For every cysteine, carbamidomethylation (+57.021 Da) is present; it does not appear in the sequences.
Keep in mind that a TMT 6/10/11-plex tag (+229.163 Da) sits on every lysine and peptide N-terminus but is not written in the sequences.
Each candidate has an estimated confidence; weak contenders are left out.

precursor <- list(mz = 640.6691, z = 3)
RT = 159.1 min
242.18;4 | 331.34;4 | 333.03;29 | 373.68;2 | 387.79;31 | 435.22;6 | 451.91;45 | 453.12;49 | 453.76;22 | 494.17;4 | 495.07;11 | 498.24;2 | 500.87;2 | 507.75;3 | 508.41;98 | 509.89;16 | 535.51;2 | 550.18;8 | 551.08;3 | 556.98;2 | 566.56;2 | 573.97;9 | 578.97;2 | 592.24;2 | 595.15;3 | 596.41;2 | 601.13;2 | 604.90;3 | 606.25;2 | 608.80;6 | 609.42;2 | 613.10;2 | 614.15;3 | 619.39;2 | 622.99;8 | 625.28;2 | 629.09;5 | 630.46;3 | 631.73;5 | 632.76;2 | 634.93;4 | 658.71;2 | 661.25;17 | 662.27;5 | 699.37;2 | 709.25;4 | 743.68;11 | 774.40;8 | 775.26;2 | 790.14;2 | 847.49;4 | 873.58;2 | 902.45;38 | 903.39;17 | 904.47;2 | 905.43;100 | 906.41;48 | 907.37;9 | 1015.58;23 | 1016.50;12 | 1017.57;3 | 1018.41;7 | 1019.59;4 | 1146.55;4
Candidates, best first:
- GPNYLQIPVNCPYR | very high, 99%
Monoisotopic mass: 1918.9926 Da
Share of listed intensity explained: 77%
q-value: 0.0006
Cleavage: one end was not made by the enzyme
Annotated peaks: 387.79 [b(5)^2+], 435.22 [y(3)], 451.91 [b(6)^2+], 453.12 [y(7)^2+], 498.24 [b(3)], 508.41 [b(7)^2+], 509.89 [y(8)^2+], 573.97 [y(9)^2+], 595.15 [y(4)], 606.25 [b(9)^2+], 630.46 [y(10)^2+], 661.25 [b(4)], 662.27 [b(4) isotope], 709.25 [y(5)], 743.68 [b(11)^2+], 774.40 [b(5)], 775.26 [b(5) isotope], 873.58 [b(13)^2+], 902.45 [b(6)], 903.39 [b(6) isotope], 905.43 [y(7)], 906.41 [y(7) isotope], 1015.58 [b(7)], 1016.50 [b(7) isotope], 1018.41 [y(8)], 1019.59 [y(8) isotope], 1146.55 [y(9)]

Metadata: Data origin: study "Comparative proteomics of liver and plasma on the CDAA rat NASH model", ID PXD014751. This one is from Rattus norvegicus. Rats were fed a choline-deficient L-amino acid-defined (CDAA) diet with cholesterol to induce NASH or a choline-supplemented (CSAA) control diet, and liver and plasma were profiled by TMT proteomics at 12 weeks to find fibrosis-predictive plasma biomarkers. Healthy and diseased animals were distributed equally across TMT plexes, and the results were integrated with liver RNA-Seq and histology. Sample details: strain: Han Wistar (RjHan:WI); time: 12 weeks on diet; diet: CDAA and CSAA animals mixed in one TMT plex. Enzyme used for proteolysis: trypsin. The spectra come from Orbitrap Fusion Lumos, and fragmentation was by CID. Expect fragment mass errors of up to 0.5 m/z.